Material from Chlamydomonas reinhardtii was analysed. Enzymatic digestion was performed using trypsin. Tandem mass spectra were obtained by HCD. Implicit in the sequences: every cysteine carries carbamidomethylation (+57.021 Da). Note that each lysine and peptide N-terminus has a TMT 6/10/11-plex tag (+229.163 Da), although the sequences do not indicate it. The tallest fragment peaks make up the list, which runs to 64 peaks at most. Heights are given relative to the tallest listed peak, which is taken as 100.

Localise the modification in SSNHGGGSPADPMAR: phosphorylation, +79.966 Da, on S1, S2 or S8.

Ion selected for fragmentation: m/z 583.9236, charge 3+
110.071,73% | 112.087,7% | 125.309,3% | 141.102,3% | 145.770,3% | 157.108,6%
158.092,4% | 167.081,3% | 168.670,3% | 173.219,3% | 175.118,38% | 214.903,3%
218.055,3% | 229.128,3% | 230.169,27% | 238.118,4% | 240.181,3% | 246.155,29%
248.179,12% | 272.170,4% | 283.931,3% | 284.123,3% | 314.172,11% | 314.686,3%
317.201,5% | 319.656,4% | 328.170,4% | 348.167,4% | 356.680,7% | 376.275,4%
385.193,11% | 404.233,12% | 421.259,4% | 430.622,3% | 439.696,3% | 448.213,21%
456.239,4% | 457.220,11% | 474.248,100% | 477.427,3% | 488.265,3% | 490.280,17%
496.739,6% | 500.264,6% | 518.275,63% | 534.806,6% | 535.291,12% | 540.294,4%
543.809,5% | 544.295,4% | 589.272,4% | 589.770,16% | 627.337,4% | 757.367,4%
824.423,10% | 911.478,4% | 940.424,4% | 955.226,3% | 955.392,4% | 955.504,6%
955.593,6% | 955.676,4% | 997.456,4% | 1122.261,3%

Modified at S8: SSNHGGGS(ph)PADPMAR. A fit to b6 2+ at 385.193, b2 at 404.233 and b3 at 518.275 is obtained with S8 and not with S2. The ions b6 2+ at 385.193, b2 at 404.233 and b3 at 518.275 fit S8 and not S1.

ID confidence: confident
Fragment ions: 110.07: immonium H; 112.09: immonium R-NH3; 157.11: y1-H2O; 158.09: y1-NH3; 175.12: y1; 229.13: y2-NH3; 230.17: cleaved tag; 246.16: y2; 284.12: PAD internal; 317.20: b1; 319.66: b4-NH3 2+; 328.17: b4 2+; 348.17: b5-NH3 2+; 356.68: b5 2+; 385.19: b6 2+; 404.23: b2; 448.21: b8-H3PO4 2+; 456.24: y4-H2O; 457.22: y4-NH3; 474.25: y4; 490.28: a3; 496.74: b9-H3PO4 2+; 500.26: b3-H2O; 518.28: b3; 589.27: y5; 589.77: b11-H3PO4 2+; 757.37: y7; 940.42: y10-H3PO4; 997.46: y11-H3PO4